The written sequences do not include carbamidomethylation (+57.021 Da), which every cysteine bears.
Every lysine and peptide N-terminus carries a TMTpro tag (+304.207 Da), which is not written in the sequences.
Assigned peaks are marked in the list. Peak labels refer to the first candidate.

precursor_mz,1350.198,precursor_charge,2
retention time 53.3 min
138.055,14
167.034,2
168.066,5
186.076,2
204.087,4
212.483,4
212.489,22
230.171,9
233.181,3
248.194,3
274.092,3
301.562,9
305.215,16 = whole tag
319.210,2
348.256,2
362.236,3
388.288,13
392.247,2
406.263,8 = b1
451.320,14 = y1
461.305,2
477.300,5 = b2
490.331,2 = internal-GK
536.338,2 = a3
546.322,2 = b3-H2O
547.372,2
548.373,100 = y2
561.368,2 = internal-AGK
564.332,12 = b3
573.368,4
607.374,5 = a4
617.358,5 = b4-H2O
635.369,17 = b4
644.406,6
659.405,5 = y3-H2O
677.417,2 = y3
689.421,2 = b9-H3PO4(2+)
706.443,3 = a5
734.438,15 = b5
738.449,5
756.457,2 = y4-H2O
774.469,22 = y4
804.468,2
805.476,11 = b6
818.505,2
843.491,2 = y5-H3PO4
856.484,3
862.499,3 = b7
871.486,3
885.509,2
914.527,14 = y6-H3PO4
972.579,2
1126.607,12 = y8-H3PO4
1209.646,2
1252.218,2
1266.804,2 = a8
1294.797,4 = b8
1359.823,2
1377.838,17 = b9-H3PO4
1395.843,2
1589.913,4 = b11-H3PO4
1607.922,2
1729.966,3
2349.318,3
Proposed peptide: TASAVAGKT[+79.9663]PDAS[+79.9663]PEPK
Est. probability: 0.99
Mods: phosphorylation on T9 and phosphorylation on S13 | Theoretical neutral mass: 2698.3802 Da

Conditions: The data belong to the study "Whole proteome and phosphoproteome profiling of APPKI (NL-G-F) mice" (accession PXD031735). The sample derives from Mus musculus. Experimental condition: material: brain. Protein cleavage by trypsin. Measured on Q Exactive HF (HCD).